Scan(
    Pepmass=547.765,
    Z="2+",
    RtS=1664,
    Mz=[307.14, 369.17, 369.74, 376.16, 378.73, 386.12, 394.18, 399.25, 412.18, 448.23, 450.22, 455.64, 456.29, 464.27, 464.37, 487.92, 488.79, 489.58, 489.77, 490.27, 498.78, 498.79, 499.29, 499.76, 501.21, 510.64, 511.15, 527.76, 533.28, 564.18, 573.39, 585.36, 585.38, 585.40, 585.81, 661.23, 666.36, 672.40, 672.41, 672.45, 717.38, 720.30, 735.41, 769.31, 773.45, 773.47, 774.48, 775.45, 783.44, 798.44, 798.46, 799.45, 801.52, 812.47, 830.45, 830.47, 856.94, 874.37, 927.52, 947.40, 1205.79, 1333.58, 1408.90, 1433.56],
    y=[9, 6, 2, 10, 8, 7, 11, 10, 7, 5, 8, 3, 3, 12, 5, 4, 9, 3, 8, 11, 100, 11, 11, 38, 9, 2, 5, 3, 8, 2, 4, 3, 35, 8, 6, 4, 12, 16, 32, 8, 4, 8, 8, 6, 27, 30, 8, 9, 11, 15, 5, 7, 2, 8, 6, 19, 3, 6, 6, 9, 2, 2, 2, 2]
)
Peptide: S[Phospho]PGTSPLLSR (confident, 99%)
Modified residues: phosphorylation on S1
Chemical formula: C43H76N13O18P
Intensity explained: 37%
Backbone bonds with an ion: 6 of 9
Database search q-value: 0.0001
Protein match: La-related protein 6 (LARP6, Q9BRS8)
Location: 447-456
Protein's organism: Homo sapiens
Neutral mass: 1093.515 Da
Order not fixed by the main ion series: P6-L7, L8-R10
Marked peaks:
| m/z | ion |
|---|---|
| 412.18 | b5-H3PO4 |
| 464.27 | y9 2+ |
| 498.78 | parent-H3PO4 2+ |
| 585.38 | y5 |
| 672.40 | y6 |
| 720.30 | b7 |
| 735.41 | b8-H3PO4 |
| 773.45 | y7 |
| 812.47 | y8-H2O |
| 830.47 | y8 |
| 927.52 | y9 |

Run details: The sample material stems from Homo sapiens. Sample conditions: strain: HEK293T; material: cell lysate; extract: TiO2 phosphopeptide enrichment; genotype: GFP only (control). Digestion of the proteins employed trypsin.